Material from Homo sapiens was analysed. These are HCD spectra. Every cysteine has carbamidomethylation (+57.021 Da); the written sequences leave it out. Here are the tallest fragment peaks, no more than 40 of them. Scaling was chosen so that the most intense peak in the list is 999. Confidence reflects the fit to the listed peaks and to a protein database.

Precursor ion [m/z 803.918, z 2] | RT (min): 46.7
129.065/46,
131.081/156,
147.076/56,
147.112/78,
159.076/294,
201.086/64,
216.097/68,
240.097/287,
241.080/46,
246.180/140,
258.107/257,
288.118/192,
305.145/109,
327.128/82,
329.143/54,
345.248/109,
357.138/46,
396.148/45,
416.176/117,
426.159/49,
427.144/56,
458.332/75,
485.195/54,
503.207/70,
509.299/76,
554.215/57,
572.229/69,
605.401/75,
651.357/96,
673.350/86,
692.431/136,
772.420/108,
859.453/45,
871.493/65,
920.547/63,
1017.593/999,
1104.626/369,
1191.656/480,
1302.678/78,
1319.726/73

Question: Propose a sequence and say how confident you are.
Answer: SAEQSSPDLSFLVVK
Confidence: secure
Alternative assignments: none

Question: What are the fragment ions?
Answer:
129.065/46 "?",
131.081/156 "a2",
147.076/56 "?",
147.112/78 "y1",
159.076/294 "b2",
201.086/64 "AE internal",
216.097/68 "QS internal",
240.097/287 "EQ-H2O internal",
241.080/46 "?",
246.180/140 "y2",
258.107/257 "EQ internal",
288.118/192 "b3",
305.145/109 "?",
327.128/82 "?",
329.143/54 "AEQ internal",
345.248/109 "y3",
357.138/46 "?",
396.148/45 "?",
416.176/117 "b4",
426.159/49 "?",
427.144/56 "?",
458.332/75 "y4",
485.195/54 "b5-H2O",
503.207/70 "b5",
509.299/76 "y9++",
554.215/57 "?",
572.229/69 "b6-H2O",
605.401/75 "y5",
651.357/96 "y12-H2O++",
673.350/86 "PDLSFL internal",
692.431/136 "y6",
772.420/108 "?",
859.453/45 "?",
871.493/65 "?",
920.547/63 "y8",
1017.593/999 "y9",
1104.626/369 "y10",
1191.656/480 "y11",
1302.678/78 "y12-NH3",
1319.726/73 "y12"